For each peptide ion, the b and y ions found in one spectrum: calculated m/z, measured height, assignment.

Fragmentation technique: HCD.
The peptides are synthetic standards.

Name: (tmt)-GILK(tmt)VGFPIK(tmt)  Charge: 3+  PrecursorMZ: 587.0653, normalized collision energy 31
485.347 10 b5(2+)
513.857 10 b6(2+)
586.413 80 y3
587.392 999 b7(2+)

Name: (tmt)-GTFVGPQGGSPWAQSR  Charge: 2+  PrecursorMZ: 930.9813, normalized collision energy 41
175.119 400 y1
262.151 110 y2
287.192 320 b1
388.239 839 b2
390.210 80 y3
461.247 130 y4
535.308 999 b3
537.260 10 y10(2+)
634.376 509 b4
691.398 460 b5
744.379 260 y6
788.450 20 b6
831.411 60 y7
916.509 80 b7
945.454 150 y9
973.530 50 b8
1030.552 70 b9
1073.512 40 y10
1117.584 90 b10
1170.565 120 y11
1227.587 280 y12
1326.655 80 y13
1473.723 40 y14

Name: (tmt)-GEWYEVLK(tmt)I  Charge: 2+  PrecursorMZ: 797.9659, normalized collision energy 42
287.192 230 b1
416.234 849 b2
489.360 420 y2
602.314 450 b3
602.444 280 y3
701.512 160 y4
765.377 420 b4
830.555 120 y5
894.419 999 b5
993.488 360 b6
1106.572 220 b7
1179.698 70 y7

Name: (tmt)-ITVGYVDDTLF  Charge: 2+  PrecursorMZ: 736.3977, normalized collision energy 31
166.086 60 y1
279.170 90 y2
343.254 60 b1
444.302 50 b2
543.370 140 b3
600.392 380 b4
763.455 999 b5
862.524 639 b6
977.551 230 b7
1092.578 340 b8
1193.625 320 b9
1306.709 20 b10

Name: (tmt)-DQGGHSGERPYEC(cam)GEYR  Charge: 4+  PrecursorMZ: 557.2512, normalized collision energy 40
175.119 340 y1
338.182 569 y2
345.197 370 b1
362.682 130 b5(2+)
406.198 60 b6(2+)
434.709 30 b7(2+)
473.256 210 b2
499.230 40 b8(2+)
524.246 90 y4
530.277 380 b3
537.221 30 y8(2+)
547.235 20 y13(3+)
568.253 30 b13(3+)
587.299 999 b4
615.272 90 y9(2+)
684.277 260 y5
708.304 230 y11(2+)
724.358 30 b5
751.820 719 y12(2+)
771.860 40 b12(2+)
813.320 130 y6
820.350 100 y13(2+)
848.860 30 y14(2+)
877.371 50 y15(2+)
944.908 20 b15(2+)
976.383 80 y7
997.454 20 b8
1073.436 420 y8

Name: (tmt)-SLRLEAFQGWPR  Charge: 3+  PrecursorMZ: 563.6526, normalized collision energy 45
175.119 999 y1
272.172 914 y2
293.697 489 b3(2+)
317.202 723 b1
414.761 574 b5(2+)
430.286 595 b2
450.279 404 b6(2+)
458.251 149 y3
515.273 638 y4
523.813 361 b7(2+)
586.387 64 b3
587.843 468 b8(2+)
616.353 319 b9(2+)
643.331 383 y5
686.878 64 y11(2+)
790.399 383 y6
828.514 149 b5
861.437 489 y7
899.551 128 b6
990.479 298 y8
1046.620 213 b7
1103.563 255 y9
1174.678 64 b8
1231.700 128 b9

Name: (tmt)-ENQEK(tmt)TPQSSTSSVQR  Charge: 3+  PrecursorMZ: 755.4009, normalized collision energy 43
175.119 999 y1
303.178 140 y2
359.213 480 b1
402.246 120 y3
473.256 330 b2
489.278 120 y4
544.311 809 b5(2+)
576.310 190 y5
594.835 709 b6(2+)
601.314 240 b3
677.358 110 y6
707.391 450 b8(2+)
730.357 370 b4
750.907 180 b9(2+)
764.390 170 y7
767.923 200 y12(2+)
794.423 110 b10(2+)
851.422 430 y8
888.462 190 b12(2+)
931.978 200 b13(2+)
953.495 150 y15(2+)
979.480 160 y9
1045.542 190 b15(2+)
1076.533 999 y10
1177.581 240 y11

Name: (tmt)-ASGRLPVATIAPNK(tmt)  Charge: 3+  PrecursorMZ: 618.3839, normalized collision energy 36
294.189 300 y3(2+)
301.185 160 b4(2+)
329.708 50 y4(2+)
357.727 50 b5(2+)
376.276 400 y1
388.239 30 b2
455.787 80 b7(2+)
490.319 170 y2
491.306 130 b8(2+)
541.830 290 b9(2+)
570.353 30 y9(2+)
587.371 999 y3
598.372 340 b10(2+)
601.362 30 b4
633.890 490 b11(2+)
658.409 460 y4
714.446 30 b5
733.456 70 y12(2+)
739.438 120 b13(2+)
771.493 100 y5
776.972 90 y13(2+)
872.540 80 y6
910.567 30 b7
943.577 90 y7
981.604 50 b8
1042.646 30 y8
1082.652 130 b9
1139.699 70 y9
1195.736 70 b10
1266.773 200 b11
1477.869 30 b13

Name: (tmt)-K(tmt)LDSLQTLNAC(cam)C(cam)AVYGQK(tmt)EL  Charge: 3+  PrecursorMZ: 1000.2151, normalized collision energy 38
294.218 50 b1(2+)
350.760 40 b2(2+)
408.273 979 b3(2+)
451.789 300 b4(2+)
508.331 350 b5(2+)
572.361 999 b6(2+)
587.428 180 b1
618.402 290 y3
622.884 689 b7(2+)
679.426 220 b8(2+)
700.512 60 b2
736.448 360 b9(2+)
746.461 100 y4
771.966 190 b10(2+)
803.482 500 y5
815.539 260 b3
851.982 40 b11(2+)
902.571 100 b4
931.997 20 b12(2+)
966.546 450 y6
1015.655 130 b5
1065.614 140 y7
1136.651 100 y8
1143.714 120 b6
1244.761 60 b7
1296.682 60 y9
1357.846 30 b8
1456.713 30 y10
1471.888 30 b9
1527.750 10 y11
1542.926 10 b10

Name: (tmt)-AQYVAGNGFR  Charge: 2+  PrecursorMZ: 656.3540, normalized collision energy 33
175.119 999 y1
301.207 909 b1
322.187 90 y2
429.266 769 b2
550.273 250 y5
592.329 729 b3
621.310 470 y6
691.398 909 b4
720.379 450 y7
762.435 539 b5
819.456 240 b6
883.442 480 y8
933.499 280 b7
990.521 330 b8
1011.501 669 y9
1137.589 320 b9

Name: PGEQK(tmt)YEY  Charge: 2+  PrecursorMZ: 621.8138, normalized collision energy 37
155.081 999 b2
182.081 160 y1
284.124 649 b3
385.224 729 b5(2+)
412.183 330 b4
466.756 200 b6(2+)
480.255 50 y5(2+)
531.277 170 b7(2+)
769.441 180 b5
831.445 470 y4
959.504 280 y5
1088.546 230 y6
1145.568 849 y7

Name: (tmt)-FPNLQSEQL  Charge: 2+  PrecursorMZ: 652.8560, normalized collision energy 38
132.102 80 y1
260.160 120 y2
377.239 629 b1
474.291 30 b2
588.334 999 b3
701.418 549 b4
829.477 410 b5
916.509 130 b6
1045.552 140 b7
1173.610 20 b8